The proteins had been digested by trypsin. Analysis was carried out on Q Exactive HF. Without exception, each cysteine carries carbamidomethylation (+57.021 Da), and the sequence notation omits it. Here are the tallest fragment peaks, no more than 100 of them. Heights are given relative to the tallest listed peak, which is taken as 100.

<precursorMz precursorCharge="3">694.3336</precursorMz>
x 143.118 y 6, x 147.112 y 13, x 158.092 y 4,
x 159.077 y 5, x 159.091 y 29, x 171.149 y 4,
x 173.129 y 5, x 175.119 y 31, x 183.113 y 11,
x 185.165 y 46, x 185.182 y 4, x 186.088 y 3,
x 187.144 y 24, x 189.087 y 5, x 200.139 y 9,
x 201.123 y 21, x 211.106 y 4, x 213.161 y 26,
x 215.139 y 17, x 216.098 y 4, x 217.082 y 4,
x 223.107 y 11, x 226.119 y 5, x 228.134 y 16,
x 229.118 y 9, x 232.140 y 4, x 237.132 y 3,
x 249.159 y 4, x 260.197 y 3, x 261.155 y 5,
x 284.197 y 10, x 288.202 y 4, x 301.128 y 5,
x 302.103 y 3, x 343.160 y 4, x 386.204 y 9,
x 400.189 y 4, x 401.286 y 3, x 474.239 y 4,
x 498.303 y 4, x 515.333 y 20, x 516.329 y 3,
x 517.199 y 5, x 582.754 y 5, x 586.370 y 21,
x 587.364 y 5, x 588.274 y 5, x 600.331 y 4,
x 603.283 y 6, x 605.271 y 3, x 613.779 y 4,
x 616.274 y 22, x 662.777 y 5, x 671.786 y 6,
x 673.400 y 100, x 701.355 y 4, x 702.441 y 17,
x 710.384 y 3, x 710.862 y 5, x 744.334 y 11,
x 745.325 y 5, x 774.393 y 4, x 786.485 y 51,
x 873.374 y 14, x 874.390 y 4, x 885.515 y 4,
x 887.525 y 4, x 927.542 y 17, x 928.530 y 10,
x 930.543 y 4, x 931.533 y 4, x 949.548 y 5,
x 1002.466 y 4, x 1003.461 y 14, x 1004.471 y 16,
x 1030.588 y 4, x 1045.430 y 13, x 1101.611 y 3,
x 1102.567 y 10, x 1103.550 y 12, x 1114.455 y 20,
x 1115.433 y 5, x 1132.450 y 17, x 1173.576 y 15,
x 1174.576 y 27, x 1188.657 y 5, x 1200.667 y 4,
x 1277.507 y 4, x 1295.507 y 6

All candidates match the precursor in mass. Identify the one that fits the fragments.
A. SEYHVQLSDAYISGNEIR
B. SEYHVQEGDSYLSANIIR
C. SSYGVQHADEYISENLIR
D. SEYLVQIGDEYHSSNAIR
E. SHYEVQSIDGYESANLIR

Chosen: B (SEYHVQEGDSYLSANIIR). In terms of matched b and y ions, the counts are 6 for A, 16 for B, 4 for C, 4 for D and 9 for E.

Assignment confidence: firm, 99%
What each peak is: 673.400 y6, 786.485 y7, 175.119 y1, 616.274 b5, 586.370 y5, 1114.455 b10-18, 515.333 y4, 1132.450 b10, 873.374 b7, 1045.430 b9, 744.334 b6, 386.204 LSAN internal, 1295.507 b11, 1115.433 b10-17, 949.548 y8, 517.199 b4, 588.274 a5, 189.087 a2, 1277.507 b11-18, 217.082 b2, 931.533 y8-18, 288.202 y2, 158.092 y1-17, 774.393 y14-17^2, 498.303 y4-17, 401.286 y3